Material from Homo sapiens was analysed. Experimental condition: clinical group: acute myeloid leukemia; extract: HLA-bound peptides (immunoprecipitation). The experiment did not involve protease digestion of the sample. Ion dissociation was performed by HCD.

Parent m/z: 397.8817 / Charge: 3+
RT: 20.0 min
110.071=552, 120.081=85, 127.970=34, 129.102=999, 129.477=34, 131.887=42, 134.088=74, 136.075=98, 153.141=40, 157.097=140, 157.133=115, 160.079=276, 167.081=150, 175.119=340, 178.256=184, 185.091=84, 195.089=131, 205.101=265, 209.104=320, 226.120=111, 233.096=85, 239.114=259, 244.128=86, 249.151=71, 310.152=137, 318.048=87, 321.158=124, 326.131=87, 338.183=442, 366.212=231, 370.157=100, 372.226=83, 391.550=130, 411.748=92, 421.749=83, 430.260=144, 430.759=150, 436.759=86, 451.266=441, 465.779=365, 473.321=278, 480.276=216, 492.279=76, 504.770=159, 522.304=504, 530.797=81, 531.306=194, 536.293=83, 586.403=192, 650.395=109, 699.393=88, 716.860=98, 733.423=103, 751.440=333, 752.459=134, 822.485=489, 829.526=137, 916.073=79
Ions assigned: 175.119 -> y1 +R, 338.183 -> y2 +Y, 451.266 -> y3 +I, 522.304 -> y4 +A, 650.395 -> y5 +K, 751.440 -> y6 +T, 822.485 -> y7 +A, 411.748 -> y7(2+), 480.276 -> y8(2+) +H, 530.797 -> y9(2+) +T, 233.096 -> b2 +MT, 370.157 -> b3 +H, 321.158 -> y2-17, 205.101 -> a2, 209.104 -> int. HA, 239.114 -> int. TH, 310.152 -> int. THA, 372.226 -> int. ATKA, 110.071 -> imm(H), 136.075 -> imm(Y)
Proposed peptide: MTHATKAIYR 99%
Mods: none
Monoisotopic mass: 1190.6230 Da
Precursor error: +0.2 ppm
Share of listed intensity explained: 47%
Bond coverage: 9 of 9
Protein match: Cleavage and polyadenylation specificity factor subunit 3 (CPSF3, Q9UKF6)
Location: 95-104
Neutral mass: 1190.623 Da